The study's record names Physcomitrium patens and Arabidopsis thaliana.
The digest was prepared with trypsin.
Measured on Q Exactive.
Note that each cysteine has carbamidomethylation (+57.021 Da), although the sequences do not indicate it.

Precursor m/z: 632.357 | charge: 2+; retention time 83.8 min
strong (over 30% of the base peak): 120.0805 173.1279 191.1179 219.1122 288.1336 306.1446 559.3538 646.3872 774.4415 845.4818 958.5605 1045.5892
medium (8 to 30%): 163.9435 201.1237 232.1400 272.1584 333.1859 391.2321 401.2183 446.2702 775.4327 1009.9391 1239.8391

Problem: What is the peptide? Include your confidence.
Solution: AFSLAQSILTGR, 99%

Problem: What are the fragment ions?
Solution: F immonium 120.0805, int SL-CO 173.1279, a2 191.1179, int SL 201.1237, b2 219.1122, y2 232.1400, int SLA 272.1584, b3-H2O 288.1336, b3 306.1446, y3 333.1859, b4-H2O 401.2183, y4 446.2702, y5 559.3538, y6 646.3872, y7 774.4415, y8 845.4818, y9 958.5605, y10 1045.5892

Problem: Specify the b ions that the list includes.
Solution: b2 and b3.

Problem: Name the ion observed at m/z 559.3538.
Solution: m/z 559.3538: y5, the last 5 residues (ILTGR), charge 1+.

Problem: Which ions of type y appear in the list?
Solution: y2, y3, y4, y5, y6, y7, y8, y9 and y10.

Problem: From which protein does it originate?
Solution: Large ribosomal subunit protein bL32c (rpl32, Q6YXQ4, Physcomitrium patens), residues 31 to 42.